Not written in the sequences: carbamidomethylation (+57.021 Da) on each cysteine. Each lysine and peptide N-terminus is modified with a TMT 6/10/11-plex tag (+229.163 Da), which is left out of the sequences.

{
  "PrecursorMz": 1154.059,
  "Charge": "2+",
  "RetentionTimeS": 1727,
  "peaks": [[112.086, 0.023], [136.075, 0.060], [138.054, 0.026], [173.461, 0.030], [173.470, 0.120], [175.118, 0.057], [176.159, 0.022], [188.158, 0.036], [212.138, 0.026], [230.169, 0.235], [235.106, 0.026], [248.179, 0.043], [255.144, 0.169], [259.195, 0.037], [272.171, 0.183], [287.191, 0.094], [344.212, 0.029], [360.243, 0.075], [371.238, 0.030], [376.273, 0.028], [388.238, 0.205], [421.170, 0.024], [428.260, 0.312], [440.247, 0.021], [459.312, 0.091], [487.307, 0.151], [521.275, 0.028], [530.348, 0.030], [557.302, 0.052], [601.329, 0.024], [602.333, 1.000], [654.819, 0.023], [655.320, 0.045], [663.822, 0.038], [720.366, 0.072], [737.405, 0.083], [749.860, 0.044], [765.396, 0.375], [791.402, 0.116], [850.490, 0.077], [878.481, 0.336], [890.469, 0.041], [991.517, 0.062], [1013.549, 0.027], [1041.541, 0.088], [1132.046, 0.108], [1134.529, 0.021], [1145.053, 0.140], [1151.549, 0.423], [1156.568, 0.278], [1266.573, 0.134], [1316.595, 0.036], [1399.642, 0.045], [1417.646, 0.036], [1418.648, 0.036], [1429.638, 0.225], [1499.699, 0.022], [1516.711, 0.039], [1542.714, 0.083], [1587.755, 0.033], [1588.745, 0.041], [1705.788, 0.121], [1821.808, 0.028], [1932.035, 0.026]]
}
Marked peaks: y1+ 175.118 | y2+ 272.171 | y3+ 371.238 | y4+ 428.260 | y5+ 557.302 | y6+ 720.366 | y7+ 791.402 | y8+ 890.469 | y9+ 991.517 | y10+ 1151.549 | y11+ 1266.573 | y12+ 1429.638 | y13+ 1542.714 | y14+ 1705.788 | b1+ 287.191 | b2+ 388.238 | b3+ 487.307 | b4+ 602.333 | b5+ 765.396 | b6+ 878.481 | b7+ 1041.541 | b8+ 1156.568 | b9+ 1316.595 | b10+ 1417.646 | b11+ 1516.711 | b12+ 1587.755 | y2-NH3+ 255.144 | y10-NH3+ 1134.529 | b10-H2O+ 1399.642 | a1+ 259.195 | a2+ 360.243 | a3+ 459.312 | a5+ 737.405 | a6+ 850.490 | a7+ 1013.549 | parent-H2O++ 1145.053 | AY internal 235.106 | AYEG internal 421.170 | imm R-NH3 112.086 | imm Y 136.075 | cleaved tag 230.169 | b10+ iso1 1418.648
ID: GTVDYIYDCTVAYEGVPR
Confidence: 99%
Elemental formula: C100[13C]4H156N23[15N]O33S | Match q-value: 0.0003 | Protein match: Acyltransferase-like protein (CTHT_0068560, G0SH37) | Organism: Chaetomium thermophilum | Observed mass: 2306.103 Da | Order taken from the database: none

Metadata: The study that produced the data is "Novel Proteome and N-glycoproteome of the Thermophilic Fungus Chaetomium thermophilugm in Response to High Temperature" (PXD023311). Source organism: Thermochaetoides thermophila. Sample details: strain: CGMCC 3.17990; material: mycelium; medium: CCM medium; time: 3 days growth; temperature: 30, 50 and 55 °C mixed in one TMT set; fraction: 13. Cleaved with trypsin. Spectra were acquired by HCD fragmentation; the instrument was Q Exactive Plus.